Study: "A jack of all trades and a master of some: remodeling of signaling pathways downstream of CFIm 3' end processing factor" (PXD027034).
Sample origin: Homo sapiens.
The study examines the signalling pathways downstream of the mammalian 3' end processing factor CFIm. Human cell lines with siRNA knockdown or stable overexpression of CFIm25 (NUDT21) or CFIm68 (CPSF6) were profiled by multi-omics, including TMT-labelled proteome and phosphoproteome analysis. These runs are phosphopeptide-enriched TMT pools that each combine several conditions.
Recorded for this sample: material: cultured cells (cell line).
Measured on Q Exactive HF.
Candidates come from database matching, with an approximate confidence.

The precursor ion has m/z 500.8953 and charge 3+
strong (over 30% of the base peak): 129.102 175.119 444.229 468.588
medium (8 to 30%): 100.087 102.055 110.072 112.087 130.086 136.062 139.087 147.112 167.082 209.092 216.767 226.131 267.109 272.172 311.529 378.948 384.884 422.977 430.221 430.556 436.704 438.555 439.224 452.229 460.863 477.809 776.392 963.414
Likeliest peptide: unknown
Measured neutral mass: 1499.664 Da